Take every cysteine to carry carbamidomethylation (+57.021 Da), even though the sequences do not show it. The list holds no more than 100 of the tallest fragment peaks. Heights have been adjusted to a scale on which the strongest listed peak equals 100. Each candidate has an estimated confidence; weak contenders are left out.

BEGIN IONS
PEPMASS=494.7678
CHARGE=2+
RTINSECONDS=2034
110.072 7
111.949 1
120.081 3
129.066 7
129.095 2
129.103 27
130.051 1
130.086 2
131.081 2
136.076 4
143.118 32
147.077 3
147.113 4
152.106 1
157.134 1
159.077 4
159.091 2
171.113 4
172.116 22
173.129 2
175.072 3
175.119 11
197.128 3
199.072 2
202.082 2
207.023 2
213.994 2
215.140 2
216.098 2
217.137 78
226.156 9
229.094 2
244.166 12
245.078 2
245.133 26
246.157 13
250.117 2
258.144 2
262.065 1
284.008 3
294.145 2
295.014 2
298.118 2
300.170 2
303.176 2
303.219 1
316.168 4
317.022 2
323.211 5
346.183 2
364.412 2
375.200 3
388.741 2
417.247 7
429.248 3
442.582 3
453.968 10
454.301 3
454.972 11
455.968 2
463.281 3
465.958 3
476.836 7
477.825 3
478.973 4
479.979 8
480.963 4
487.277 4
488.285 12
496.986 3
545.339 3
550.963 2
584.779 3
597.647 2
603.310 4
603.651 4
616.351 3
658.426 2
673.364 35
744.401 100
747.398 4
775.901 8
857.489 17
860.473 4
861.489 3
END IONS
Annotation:
- y1+, 175.12
- y2+, 246.16
- y3+, 375.20
- y4+, 488.29
- y5+, 616.35
- y6+, 673.36
- y7+, 744.40
- y8+, 857.49
- y8++, 429.25
- b2+, 245.13
- b3+, 316.17
- a2+, 217.14
- internal AG, 129.07
Suggested sequence: MLAGQLEAR - near certain
PTMs: none; Formula: C41H73N13O13S; Calculated mass: 987.5172 Da; Mass error: +3.9 ppm; From protein: T-complex protein 10A homolog 1 (TCP10L, Q8TDR4); Precursor neutral mass: 987.521 Da

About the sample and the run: The sample was sourced from Homo sapiens. Digestion protease: trypsin. How were the ions fragmented? By HCD.